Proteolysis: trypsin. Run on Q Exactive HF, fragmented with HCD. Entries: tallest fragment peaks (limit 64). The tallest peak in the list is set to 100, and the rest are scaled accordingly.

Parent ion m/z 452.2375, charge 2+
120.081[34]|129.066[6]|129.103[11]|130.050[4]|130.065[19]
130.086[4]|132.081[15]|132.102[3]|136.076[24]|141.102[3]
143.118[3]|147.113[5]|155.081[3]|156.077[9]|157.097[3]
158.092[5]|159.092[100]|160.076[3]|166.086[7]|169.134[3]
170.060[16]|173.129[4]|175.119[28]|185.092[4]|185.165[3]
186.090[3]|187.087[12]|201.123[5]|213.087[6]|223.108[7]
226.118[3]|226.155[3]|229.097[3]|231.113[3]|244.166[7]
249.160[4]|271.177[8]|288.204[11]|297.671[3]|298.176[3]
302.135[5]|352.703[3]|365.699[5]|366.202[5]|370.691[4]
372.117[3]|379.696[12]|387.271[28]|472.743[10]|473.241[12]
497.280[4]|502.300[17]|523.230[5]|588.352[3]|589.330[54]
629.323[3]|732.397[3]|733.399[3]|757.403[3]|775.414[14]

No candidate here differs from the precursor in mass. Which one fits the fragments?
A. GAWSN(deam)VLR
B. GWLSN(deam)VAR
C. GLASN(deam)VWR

Answer: A (GAWSN(deam)VLR).

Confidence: near certain
Assigned peaks: imm(W) (159.092) | y5 (589.330) | y1 (175.119) | y3 (387.271) | y4 (502.300) | y6 (775.414) | y6-NH3(2+) (379.696) | y2 (288.204) | y2-NH3 (271.177) | b2 (129.066) | int. SN(deam)V (302.135) | y1-NH3 (158.092) | y6-H2O (757.403)